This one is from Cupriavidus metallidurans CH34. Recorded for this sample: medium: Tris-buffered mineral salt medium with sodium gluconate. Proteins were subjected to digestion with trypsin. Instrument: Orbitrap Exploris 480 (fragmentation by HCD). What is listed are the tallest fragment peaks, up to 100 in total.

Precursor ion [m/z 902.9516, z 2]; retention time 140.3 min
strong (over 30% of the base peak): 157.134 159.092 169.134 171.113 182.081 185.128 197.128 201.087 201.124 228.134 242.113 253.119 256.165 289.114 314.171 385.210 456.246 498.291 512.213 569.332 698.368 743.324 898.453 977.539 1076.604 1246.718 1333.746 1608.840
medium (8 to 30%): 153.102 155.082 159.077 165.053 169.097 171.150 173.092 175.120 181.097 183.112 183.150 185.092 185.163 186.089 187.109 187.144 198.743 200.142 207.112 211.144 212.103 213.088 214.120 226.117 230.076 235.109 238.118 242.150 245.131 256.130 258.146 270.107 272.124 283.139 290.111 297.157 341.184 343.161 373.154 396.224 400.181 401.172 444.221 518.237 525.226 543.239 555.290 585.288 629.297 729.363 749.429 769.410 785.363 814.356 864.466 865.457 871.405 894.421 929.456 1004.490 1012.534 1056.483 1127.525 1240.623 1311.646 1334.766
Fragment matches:
* 182.081 = y1
* 253.119 = y2
* 185.128 = b2
* 256.165 = b3
* 385.210 = b4
* 498.291 = b5
* 569.332 = b6
* 698.368 = b7
* 769.410 = b8
* 898.453 = b9
* 1240.623 = b12
* 1311.646 = b13
* 235.109 = y2-H2O
* 157.134 = a2
* 214.120 = internal AAA
* 242.150 = internal AVA
* 272.124 = internal AEA
* 314.171 = internal IAE
* 343.161 = internal LND
* 400.181 = internal NDAV
Best candidate: AIAELAEAELNDAVAAAY
Conf.: firm, 99%
Formula: C79H125N19O29
Calculated mass: 1803.8891 Da
Share of listed intensity explained: 32%
Bond coverage: 12 of 17
Taxon: Cupriavidus metallidurans
Specificity: one end was not made by the enzyme